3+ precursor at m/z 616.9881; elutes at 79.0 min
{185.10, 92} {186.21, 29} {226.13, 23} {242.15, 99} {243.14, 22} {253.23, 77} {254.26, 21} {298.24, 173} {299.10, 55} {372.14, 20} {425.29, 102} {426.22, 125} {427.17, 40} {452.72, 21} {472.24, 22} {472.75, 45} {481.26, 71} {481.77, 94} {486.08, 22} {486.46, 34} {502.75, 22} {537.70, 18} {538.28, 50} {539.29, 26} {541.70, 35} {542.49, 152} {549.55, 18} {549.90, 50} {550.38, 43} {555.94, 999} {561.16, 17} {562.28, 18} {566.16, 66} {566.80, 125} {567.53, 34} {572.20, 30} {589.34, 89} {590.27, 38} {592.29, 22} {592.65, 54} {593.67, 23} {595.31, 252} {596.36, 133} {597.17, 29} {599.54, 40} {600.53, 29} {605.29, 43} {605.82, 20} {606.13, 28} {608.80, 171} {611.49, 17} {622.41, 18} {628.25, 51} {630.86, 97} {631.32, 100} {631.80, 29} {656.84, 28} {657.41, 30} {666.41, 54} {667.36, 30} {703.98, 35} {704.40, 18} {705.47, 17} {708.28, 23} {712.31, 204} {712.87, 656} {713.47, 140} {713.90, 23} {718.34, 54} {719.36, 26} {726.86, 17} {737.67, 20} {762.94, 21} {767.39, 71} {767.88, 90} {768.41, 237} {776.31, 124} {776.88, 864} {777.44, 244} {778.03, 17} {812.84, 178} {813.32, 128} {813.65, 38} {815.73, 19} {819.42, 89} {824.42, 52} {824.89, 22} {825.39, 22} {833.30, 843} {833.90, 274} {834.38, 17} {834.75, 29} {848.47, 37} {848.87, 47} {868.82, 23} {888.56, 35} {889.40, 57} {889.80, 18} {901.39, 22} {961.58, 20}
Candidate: ALIQYEGIGHTAGIYSR (prob. 0.99)
Modifications: none
Elemental formula: C83H129N23O25
Share of listed intensity explained: 47%
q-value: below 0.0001
Matched peaks: 555.94: y15+++, 776.88: y14++, 833.30: y15++, 595.31: y5, 712.31: y13++, 298.24: b3, 426.22: b4, 425.29: y3, 631.32: y12++, 185.10: b2, 589.34: b5, 481.26: y9++, 767.39: y7, 666.41: y6, 718.34: b6, 538.28: y4, 427.17: b4 M+1, 590.27: b5 M+1, 888.56: b8, 667.36: y6 M+1, 719.36: b6 M+1, 592.29: b11++, 452.72: y8++

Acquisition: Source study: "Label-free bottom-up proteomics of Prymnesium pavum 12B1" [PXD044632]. The sample was obtained from Prymnesium parvum. Conditions of this sample: strain: 12B1; material: lyophilized cell pellet; extract: tryptic peptides (urea/SDS lysate). Proteins were subjected to digestion with trypsin. The fragmentation method was CID, and the measurements were made on Orbitrap Fusion. MS2 resolution: low (0.5 m/z tolerance).